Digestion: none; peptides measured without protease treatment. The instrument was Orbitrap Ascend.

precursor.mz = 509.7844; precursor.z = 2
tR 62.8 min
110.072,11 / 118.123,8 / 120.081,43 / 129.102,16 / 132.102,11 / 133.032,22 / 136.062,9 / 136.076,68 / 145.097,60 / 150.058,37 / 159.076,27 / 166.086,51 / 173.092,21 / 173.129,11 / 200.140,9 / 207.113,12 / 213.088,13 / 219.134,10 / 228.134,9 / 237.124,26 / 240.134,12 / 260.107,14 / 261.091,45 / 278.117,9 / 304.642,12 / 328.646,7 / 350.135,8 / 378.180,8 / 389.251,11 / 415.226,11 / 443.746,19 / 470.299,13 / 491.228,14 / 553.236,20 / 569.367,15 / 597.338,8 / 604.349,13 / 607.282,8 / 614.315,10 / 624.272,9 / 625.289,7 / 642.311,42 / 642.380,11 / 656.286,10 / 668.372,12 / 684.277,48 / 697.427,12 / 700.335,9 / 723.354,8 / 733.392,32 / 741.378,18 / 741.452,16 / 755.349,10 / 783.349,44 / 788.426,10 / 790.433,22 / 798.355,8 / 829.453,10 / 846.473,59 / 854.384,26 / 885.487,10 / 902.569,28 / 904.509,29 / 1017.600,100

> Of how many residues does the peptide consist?
The peptide is 9 residues long.

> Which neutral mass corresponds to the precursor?
A neutral mass of 1017.554 Da follows from (m/z − 1.00728) × 2.

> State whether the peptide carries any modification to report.
No modification to report.

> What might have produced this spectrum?
TAIEKVVQM, probability 0.99

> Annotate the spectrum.
145.097 → a2
846.473 → y7
261.091 → y2-NH3
150.058 → y1
733.392 → y6
173.092 → b2
741.452 → b7
260.107 → y2-H2O
604.349 → y5
470.299 → int. IEKV
642.380 → b6
829.453 → y7-NH3
278.117 → y2
Likely also present: SEHAQMVAF, charge 2, m/z 510.24; its peaks: y1 166.086, y2 237.124, b5 553.236, b6 684.277, b7 783.349, b8 854.384